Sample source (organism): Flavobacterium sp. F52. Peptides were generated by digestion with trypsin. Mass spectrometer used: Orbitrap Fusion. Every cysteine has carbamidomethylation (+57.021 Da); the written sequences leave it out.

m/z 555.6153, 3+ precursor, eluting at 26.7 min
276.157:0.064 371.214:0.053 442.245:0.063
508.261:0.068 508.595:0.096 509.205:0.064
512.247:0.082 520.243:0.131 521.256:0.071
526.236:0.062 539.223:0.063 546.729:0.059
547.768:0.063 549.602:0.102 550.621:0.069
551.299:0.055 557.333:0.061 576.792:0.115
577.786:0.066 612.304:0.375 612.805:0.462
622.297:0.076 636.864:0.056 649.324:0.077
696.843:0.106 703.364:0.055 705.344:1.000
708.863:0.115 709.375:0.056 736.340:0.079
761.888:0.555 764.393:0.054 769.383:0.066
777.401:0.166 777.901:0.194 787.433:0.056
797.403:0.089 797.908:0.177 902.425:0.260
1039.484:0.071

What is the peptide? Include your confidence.
AALWAIHGYYKDEK 0.99

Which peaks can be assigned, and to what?
y2 = 276.16, b4 = 442.25, y12+++ = 508.26, y12+++ M+1 = 508.60, int(GYYK) = 512.25, y8++ = 520.24, y9++ = 576.79, y10++ = 612.30, y10++ M+1 = 612.81, y11-NH3++ = 696.84, y11++ = 705.34, y12++ = 761.89, y13++ = 797.40, y7 = 902.43, y8 = 1039.48